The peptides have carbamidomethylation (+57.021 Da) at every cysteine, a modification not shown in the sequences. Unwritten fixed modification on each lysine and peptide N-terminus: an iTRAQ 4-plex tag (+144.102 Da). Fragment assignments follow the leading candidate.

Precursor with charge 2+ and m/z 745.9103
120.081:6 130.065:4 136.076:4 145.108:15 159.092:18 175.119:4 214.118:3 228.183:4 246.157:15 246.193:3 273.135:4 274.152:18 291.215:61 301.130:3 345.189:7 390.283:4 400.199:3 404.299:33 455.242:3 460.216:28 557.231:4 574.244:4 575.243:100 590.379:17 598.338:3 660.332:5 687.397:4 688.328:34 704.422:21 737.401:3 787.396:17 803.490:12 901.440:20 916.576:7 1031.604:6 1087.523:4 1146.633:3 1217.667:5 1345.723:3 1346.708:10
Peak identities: y1+ +K 291.22 | y2+ +L 404.30 | y3+ +W 590.38 | y4+ +N 704.42 | y5+ +V 803.49 | y6+ +I 916.58 | y7+ +D 1031.60 | y8+ +D 1146.63 | y9+ +A 1217.67 | b1+ +E 274.15 | b2+ +A 345.19 | b3+ +D 460.22 | b4+ +D 575.24 | b5+ +I 688.33 | b6+ +V 787.40 | b7+ +N 901.44 | b8+ +W 1087.52 | y4-NH3+ 687.40 | b4-H2O+ 557.23 | a1+ 246.16 | a5+ 660.33 | precursor-NH3++ 737.40 | int. VN 214.12 | int. NW-CO 273.14 | int. NW 301.13 | int. VNW 400.20 | imm W 159.09 | tag ion 145.11
Peptide call: EADDIVNWLK (0.99)
Modifications: only the fixed ones; Monoisotopic mass: 1489.8020 Da; Bond coverage: 9 of 9; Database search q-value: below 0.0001; Source protein: Protein disulfide-isomerase (P4hb, P09103); Organism: Mus musculus; Precursor neutral mass: 1489.806 Da

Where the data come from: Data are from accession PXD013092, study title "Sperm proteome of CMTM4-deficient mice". Species: Mus musculus. Recorded for this sample: material: sperm; itraq mix: Cmtm4 knockout and wild type. The proteins underwent trypsin digestion. Mass spectrometer used: Q Exactive.